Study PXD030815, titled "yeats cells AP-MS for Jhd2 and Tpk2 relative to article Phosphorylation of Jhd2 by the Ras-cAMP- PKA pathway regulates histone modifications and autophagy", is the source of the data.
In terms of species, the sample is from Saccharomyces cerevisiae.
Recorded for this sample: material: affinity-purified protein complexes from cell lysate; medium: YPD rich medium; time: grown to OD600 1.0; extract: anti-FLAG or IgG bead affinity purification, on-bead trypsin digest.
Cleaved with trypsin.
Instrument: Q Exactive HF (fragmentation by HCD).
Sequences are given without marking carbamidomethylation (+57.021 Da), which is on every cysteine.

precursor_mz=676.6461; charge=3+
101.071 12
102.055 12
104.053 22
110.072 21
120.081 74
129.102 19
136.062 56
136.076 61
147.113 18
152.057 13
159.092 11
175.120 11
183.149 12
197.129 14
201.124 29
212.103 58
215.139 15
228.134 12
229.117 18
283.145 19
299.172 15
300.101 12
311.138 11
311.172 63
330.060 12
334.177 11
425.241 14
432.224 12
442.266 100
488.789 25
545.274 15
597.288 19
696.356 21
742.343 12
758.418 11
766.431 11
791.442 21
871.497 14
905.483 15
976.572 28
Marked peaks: y1 +K at 147.113, y5 at 597.288, y6 +V at 696.356, y12^2 at 742.343, y1-18 at 129.102, y7-18 at 791.442, b3-18 at 300.101, a1 at 102.055, immonium M at 104.053, immonium H at 110.072, immonium F at 120.081
Sequences that fit:
1. EGMNLTCHEFIVSSFEK - probable
Modified residues: only the fixed ones
Formula: C88H134N22O29S2
Theoretical neutral mass: 2026.9128 Da
Precursor mass error: +1.8 ppm
Matched intensity: 26%
From protein: Trehalose synthase complex regulatory subunit TPS3 (TPS3, P38426)
Species: Saccharomyces cerevisiae
Observed mass: 2026.916 Da
Residues the ladder does not order: E1-L5, T6-I11, S13-E16